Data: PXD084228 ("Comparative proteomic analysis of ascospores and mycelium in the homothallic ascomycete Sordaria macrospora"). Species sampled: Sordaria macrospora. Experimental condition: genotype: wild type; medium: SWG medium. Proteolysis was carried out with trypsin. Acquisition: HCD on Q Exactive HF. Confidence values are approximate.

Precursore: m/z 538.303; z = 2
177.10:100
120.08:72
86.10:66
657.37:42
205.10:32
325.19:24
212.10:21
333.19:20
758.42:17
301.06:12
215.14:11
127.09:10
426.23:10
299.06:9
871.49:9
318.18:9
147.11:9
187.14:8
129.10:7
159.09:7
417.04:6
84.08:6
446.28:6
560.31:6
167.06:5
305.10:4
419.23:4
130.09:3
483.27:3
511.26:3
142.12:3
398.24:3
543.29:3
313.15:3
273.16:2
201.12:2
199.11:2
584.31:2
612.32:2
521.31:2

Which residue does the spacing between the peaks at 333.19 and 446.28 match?
Gap 113.09: leucine or isoleucine (L/I), residue mass 113.08.

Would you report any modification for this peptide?
No modifications to list.

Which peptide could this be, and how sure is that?
GFLTPNLWK (0.99)

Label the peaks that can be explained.
- 177.10: a2
- 120.08: imm. F
- 86.10: imm. L/I
- 657.37: y5
- 205.10: b2
- 325.19: int. PNL
- 212.10: int. PN
- 333.19: y2
- 758.42: y6
- 215.14: int. LT
- 426.23: int. LTPN
- 871.49: y7
- 318.18: b3
- 147.11: y1
- 187.14: int. LT-CO
- 129.10: y1-H2O
- 159.09: imm. W
- 84.08: imm. K-NH3
- 446.28: y3
- 560.31: y4
- 419.23: b4
- 130.09: y1-NH3
- 511.26: int. PNLW
- 543.29: y4-NH3
- 313.15: int. TPN
- 199.11: int. TP
- 612.32: b6-H2O

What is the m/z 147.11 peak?
m/z 147.11 represents y1, namely the last residue (K), charge 1+.

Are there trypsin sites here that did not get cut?
Count: 0.

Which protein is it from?
Small ribosomal subunit protein uS5 (SMACR_07419, A0A8S8ZMB3), residues 233 to 241.

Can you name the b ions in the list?
b2, b3 and b4.